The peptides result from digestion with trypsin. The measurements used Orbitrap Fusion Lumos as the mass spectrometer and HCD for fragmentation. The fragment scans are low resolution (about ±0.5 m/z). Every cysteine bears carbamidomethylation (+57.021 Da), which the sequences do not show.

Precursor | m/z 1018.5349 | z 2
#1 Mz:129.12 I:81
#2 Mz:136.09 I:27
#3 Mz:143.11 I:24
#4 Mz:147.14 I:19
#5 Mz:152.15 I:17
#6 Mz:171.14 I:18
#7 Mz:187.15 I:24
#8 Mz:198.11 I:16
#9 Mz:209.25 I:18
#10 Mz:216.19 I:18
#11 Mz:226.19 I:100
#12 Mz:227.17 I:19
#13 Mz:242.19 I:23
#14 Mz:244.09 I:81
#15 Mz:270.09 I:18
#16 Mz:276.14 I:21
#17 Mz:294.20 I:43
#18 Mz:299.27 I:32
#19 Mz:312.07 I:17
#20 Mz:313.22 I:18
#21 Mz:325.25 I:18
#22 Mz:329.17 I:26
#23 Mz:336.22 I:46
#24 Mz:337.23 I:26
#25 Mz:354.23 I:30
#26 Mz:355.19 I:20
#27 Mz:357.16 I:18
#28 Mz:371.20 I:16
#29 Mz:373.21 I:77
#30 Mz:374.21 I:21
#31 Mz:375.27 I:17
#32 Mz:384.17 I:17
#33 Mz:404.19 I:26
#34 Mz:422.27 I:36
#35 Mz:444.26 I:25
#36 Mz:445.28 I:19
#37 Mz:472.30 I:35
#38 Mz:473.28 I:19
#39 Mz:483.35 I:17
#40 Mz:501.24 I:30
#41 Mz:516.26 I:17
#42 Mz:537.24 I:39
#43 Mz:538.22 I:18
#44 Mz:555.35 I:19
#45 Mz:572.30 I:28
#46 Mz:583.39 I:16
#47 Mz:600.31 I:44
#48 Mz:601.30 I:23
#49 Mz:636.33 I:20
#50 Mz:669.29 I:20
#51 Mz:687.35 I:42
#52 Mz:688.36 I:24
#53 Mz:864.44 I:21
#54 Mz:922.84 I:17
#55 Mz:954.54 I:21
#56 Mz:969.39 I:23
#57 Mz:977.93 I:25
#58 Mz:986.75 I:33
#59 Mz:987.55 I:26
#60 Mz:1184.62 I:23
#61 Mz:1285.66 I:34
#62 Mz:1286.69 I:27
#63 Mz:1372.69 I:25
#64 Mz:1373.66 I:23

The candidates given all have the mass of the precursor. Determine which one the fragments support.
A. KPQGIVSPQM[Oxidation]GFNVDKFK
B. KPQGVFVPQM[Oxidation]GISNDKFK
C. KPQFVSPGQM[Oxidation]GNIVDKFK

Answer: C (KPQFVSPGQM[Oxidation]GNIVDKFK). b and y ion matches: 9 for A, 7 for B and 12 for C.

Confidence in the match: secure, 99%
What each peak is:
y_1+ +K 147.14
y_2+ +F 294.20
y_3+ +K 422.27
y_4+ +D 537.24
y_5+ +V 636.33
y_17++ 954.54
b_2+ +KP 226.19
b_3+ +Q 354.23
b_4+ +F 501.24
b_5+ +V 600.31
b_6+ +S 687.35
b_9+ +PGQ 969.39
y_1-H2O+ 129.12
y_2-H2O+ 276.14
y_3-H2O+ 404.19
b_2-NH3+ 209.25
b_3-H2O+ 336.22
b_4-H2O+ 483.35
b_5-NH3+ 583.39
b_6-H2O+ 669.29
a_2+ 198.11
a_5+ 572.30
a_13+ 1372.69
y_4+ isotope 538.22
b_5+ isotope 601.30
b_6+ isotope 688.36